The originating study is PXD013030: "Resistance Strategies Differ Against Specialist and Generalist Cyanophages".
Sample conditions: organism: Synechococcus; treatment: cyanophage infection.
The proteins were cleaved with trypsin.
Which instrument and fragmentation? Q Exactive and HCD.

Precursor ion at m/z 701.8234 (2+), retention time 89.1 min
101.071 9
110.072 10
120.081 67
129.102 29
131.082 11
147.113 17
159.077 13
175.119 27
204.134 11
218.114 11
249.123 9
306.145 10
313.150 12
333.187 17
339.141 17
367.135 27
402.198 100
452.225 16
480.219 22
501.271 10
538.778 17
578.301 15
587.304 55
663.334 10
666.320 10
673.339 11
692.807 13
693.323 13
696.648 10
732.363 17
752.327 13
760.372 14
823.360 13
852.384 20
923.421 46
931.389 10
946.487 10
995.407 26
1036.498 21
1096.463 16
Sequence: GDGHIAADFADGTR (confidence 90%)
Modified residues: none
Intensity explained: 37%
Cleavages seen: 6 of 13
Observed mass: 1401.632 Da
Residues whose order the peaks leave open: G1-H4, A7-D8, F9-D11, G12-T13
Annotation:
101.071 9 ?
110.072 10 imm(H)
120.081 67 imm(F)
129.102 29 ?
131.082 11 ?
147.113 17 ?
159.077 13 ?
175.119 27 y1
204.134 11 ?
218.114 11 ?
249.123 9 ?
306.145 10 ?
313.150 12 ?
333.187 17 y3
339.141 17 a4
367.135 27 b4
402.198 100 ?
452.225 16 a5
480.219 22 b5
501.271 10 ?
538.778 17 ?
578.301 15 ?
587.304 55 ?
663.334 10 ?
666.320 10 y6
673.339 11 ?
692.807 13 ?
693.323 13 ?
696.648 10 ?
732.363 17 ?
752.327 13 ?
760.372 14 ?
823.360 13 ?
852.384 20 y8
923.421 46 y9
931.389 10 ?
946.487 10 ?
995.407 26 ?
1036.498 21 y10
1096.463 16 ?